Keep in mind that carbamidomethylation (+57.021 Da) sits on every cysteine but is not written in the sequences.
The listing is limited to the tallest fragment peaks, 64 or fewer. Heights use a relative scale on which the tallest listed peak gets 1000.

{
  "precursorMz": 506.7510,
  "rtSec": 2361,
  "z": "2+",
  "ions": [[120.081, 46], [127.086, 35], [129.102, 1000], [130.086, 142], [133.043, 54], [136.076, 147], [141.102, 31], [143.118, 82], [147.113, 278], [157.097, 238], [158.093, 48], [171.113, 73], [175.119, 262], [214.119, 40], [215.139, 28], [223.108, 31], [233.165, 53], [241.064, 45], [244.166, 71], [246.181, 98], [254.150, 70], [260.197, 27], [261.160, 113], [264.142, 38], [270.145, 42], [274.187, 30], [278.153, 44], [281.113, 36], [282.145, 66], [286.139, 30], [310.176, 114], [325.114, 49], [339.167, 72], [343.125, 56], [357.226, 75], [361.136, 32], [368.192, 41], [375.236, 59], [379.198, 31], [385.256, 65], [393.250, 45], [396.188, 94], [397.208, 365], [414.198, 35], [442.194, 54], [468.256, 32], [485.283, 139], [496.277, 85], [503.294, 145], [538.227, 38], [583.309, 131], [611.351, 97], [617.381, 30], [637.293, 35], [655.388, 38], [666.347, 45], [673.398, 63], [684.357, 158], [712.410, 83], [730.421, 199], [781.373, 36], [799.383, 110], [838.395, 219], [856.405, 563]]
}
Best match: [+43.0058]-IGDTSVSYK
Reliability: very strong
Calculated monoisotopic mass: 1011.4873 Da
Precursor mass error: +0.2 ppm
Intensity explained: 55%
Species: Homo sapiens
Observed mass: 1011.487 Da
Identified fragments: 147.113 [y1]; 310.176 [y2]; 397.208 [y3]; 496.277 [y4]; 583.309 [y5]; 684.357 [y6]; 799.383 [y7]; 856.405 [y8]; 157.097 [b1]; 214.119 [b2]; 130.086 [y1-NH3]; 379.198 [y3-H2O]; 666.347 [y6-H2O]; 781.373 [y7-H2O]; 838.395 [y8-H2O]; 129.102 [a1]; 361.136 [int. GDTS]; 136.076 [Y immonium]

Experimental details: The sample was obtained from Homo sapiens. Conditions of this sample: clinical group: histologically normal; time: adult; material: CD4+ T cells; extract: basic reversed-phase peptide fractionation; method: basic reversed-phase fractionation, LTQ Orbitrap Elite; fraction: 21. The digest was prepared with trypsin. MS2 fragmentation method: HCD.